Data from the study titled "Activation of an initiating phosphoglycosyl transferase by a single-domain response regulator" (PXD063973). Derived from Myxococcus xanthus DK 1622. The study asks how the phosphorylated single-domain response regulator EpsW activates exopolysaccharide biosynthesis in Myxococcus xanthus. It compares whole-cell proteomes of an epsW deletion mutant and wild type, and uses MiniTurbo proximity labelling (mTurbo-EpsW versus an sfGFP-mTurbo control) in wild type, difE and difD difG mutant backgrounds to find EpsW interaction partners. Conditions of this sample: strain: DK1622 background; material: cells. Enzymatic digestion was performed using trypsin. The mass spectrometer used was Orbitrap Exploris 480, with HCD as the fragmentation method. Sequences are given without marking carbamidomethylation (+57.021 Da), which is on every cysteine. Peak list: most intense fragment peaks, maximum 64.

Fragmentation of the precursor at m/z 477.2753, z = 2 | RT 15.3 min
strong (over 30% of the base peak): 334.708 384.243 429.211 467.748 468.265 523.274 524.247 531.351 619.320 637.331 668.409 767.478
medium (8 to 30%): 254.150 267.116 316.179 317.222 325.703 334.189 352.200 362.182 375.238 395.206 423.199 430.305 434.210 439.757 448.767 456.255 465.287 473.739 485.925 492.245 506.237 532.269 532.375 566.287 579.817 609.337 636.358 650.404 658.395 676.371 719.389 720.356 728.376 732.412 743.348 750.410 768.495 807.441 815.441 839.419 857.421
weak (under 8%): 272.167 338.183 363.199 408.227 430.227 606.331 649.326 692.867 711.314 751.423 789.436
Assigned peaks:
317.222,y3 +LGK
430.305,y4 +L
531.351,y5 +T
668.409,y6 +H
334.708,y6++
767.478,y7 +V
384.243,y7++
448.767,y8++ +E
423.199,b4
524.247,b5 +T
637.331,b6 +L
750.410,b7 +L
807.441,b8 +G
650.404,y6-H2O
325.703,y6-H2O++
375.238,y7-H2O++
439.757,y8-H2O++
506.237,b5-H2O
619.320,b6-H2O
732.412,b7-H2O
395.206,a4
609.337,a6
468.265,prec-H2O++
334.189,internal HTL-H2O
338.183,internal VHT
352.200,internal HTL
Top hit: GEVHTLLGK
P(correct): 99%
Alternative assignments: none close
PTMs: none
Formula: C42H72N12O13
Error: +2.0 ppm
Explained intensity: 60%
Cleavages seen: 8 of 8
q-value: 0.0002
Cleavage: one end was not made by the enzyme
Order not shown by the fragments: none